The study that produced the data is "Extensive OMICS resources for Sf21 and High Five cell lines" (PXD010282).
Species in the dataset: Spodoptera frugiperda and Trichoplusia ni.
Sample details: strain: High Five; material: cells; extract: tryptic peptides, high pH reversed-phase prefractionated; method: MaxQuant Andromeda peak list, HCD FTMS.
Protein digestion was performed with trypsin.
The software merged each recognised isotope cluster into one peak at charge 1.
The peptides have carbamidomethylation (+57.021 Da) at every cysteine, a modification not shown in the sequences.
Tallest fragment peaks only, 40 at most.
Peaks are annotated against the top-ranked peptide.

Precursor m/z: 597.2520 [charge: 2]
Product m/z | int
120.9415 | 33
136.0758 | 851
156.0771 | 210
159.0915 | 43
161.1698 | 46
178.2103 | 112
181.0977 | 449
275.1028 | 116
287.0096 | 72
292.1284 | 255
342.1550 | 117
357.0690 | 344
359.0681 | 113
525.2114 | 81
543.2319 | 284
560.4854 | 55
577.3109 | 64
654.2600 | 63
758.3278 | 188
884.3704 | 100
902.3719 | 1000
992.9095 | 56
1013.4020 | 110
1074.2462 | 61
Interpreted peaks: 136.0758 [imm(Y)] | 156.0771 [y(1)] | 159.0915 [imm(W)] | 275.1028 [b(2)-NH3] | 292.1284 [b(2)] | 342.1550 [y(2)] | 525.2114 [y(5)-H2O] | 543.2319 [y(5)] | 654.2600 [y(6)-NH3] | 758.3278 [y(7)] | 884.3704 [y(9)-H2O] | 902.3719 [y(9)] | 1013.4020 [y(10)-NH3]
Best match: YQGSSQGGSWH (99%)
Modified residues: none; Formula: C51H68N16O18; Theoretical neutral mass: 1192.4897 Da; Precursor mass error: -0.3 ppm; Intensity explained: 71%; Source protein: 5'-3' exoribonuclease (LOC113504793, A0A7E5WQL7); Residues: 977-987; Taxon: Trichoplusia ni; Neutral mass: 1192.489 Da